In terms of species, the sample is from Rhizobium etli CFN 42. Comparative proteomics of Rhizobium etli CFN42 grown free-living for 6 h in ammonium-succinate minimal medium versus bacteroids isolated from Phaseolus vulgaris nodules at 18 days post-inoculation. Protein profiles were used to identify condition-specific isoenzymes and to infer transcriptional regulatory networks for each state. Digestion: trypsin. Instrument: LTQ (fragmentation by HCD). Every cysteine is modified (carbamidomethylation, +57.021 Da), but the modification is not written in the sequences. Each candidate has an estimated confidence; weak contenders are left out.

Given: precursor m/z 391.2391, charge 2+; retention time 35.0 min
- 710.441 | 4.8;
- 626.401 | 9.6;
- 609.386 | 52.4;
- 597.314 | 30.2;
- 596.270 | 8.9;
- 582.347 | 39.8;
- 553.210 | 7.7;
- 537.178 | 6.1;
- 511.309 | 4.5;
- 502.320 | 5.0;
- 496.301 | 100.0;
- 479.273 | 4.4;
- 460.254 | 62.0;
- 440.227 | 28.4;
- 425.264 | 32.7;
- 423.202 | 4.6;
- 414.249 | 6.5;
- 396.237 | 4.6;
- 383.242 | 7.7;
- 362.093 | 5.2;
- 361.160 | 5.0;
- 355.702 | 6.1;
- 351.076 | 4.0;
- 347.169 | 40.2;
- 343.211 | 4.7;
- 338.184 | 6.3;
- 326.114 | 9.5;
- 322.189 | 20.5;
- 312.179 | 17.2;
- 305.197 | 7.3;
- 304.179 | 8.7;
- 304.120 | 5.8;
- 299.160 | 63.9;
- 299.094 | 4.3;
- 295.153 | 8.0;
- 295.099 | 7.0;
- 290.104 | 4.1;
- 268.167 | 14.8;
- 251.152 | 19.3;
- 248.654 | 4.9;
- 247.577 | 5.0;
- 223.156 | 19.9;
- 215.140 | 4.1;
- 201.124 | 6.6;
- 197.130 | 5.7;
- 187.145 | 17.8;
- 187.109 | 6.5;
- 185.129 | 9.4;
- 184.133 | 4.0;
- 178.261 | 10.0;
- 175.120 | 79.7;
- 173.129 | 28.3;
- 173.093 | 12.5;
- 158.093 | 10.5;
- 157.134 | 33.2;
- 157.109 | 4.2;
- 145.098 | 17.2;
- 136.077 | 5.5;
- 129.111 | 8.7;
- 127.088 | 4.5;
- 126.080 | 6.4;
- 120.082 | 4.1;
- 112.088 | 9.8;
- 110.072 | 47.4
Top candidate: ATIAIHR (confident, 99%)
PTMs: none
Molecular formula: C34H60N12O9
Calculated mass: 780.4606 Da
Precursor mass error: +3.9 ppm
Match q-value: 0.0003
Precursor neutral mass: 780.464 Da
Order not fixed by the main ion series: none
Peak identities: 110.072 -> Imm-H; 112.088 -> Imm-R-NH3; 145.098 -> a2; 157.109 -> y1-H2O; 157.134 -> internal IA-CO; 158.093 -> y1-NH3; 173.093 -> b2; 175.120 -> y1; 185.129 -> internal IA; 187.145 -> internal TI-CO; 197.130 -> internal TI-H2O; 215.140 -> internal TI; 223.156 -> internal IH-CO; 248.654 -> y4^2; 251.152 -> internal IH; 268.167 -> b3-H2O; 295.153 -> y2-NH3; 305.197 -> y5^2; 312.179 -> y2; 322.189 -> internal AIH; 425.264 -> y3; 479.273 -> y4-NH3; 496.301 -> y4; 609.386 -> y5; 710.441 -> y6